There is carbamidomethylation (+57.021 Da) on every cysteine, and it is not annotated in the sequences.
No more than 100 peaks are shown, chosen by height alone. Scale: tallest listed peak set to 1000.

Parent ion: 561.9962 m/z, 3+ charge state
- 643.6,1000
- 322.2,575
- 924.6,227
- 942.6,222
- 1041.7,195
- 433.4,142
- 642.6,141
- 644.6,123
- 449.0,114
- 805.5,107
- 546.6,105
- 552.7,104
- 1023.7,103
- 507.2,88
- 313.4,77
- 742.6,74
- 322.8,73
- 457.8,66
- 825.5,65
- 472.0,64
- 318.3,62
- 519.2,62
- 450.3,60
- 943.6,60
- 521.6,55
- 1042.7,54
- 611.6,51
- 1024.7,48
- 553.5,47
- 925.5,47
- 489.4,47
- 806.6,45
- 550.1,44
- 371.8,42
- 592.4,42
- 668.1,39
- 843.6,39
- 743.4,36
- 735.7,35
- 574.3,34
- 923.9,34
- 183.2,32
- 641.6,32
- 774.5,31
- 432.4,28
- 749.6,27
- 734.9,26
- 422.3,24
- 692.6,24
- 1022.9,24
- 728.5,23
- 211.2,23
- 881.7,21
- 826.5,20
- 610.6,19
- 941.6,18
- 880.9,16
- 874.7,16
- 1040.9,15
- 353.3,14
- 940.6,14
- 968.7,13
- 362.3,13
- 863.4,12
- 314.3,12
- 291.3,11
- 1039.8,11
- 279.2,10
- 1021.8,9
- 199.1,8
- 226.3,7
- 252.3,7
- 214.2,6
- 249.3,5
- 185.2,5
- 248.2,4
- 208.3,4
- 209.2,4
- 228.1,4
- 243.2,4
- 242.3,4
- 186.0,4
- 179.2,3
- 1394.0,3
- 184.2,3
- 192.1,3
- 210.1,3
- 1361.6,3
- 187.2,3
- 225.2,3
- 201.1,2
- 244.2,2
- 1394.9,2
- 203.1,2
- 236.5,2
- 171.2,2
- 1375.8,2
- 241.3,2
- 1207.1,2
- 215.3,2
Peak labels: 433.4 y4 | 546.6 y5 +I | 643.6 y6 +P | 742.6 y7 +V | 371.8 y7 2+ | 611.6 y11 2+ | 668.1 y12 2+ +L | 749.6 y13 2+ +Y | 592.4 b5 | 728.5 b6 +K(+8.01) | 843.6 b7 +D | 422.3 b7 2+ | 942.6 b8 +V | 472.0 b8 2+ | 1041.7 b9 +V | 521.6 b9 2+ | 574.3 b5-H2O | 825.5 b7-H2O | 924.6 b8-H2O | 322.2 a3 | 644.6 y6 isotope | 826.5 b7-H2O isotope | 943.6 b8 isotope | 1042.7 b9 isotope
Putative IDs:
1. EGYLEK(+8.01)DVVPIAAK(+8.01)K(+8.01) - 0.99
Modifications: a heavy SILAC label on K6, a heavy SILAC label on K14 and a heavy SILAC label on K15 | Calculated mass: 1682.9669 Da | Error: -0.1 ppm | Intensity explained: 62% | Bond coverage: 10 of 14 | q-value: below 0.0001 | Measured neutral mass: 1682.967 Da

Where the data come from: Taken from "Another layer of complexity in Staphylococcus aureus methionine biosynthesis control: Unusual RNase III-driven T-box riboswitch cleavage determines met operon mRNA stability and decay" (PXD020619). In terms of species, the sample is from Staphylococcus aureus subsp. aureus str. Newman. Sample details: strain: Newman; material: cells; medium: chemically defined medium without methionine; treatment: methionine addition after methionine deprivation; dose: 10 mM methionine. Protein digestion was performed with trypsin. Fragment masses are of low resolution, good to about 0.5 m/z.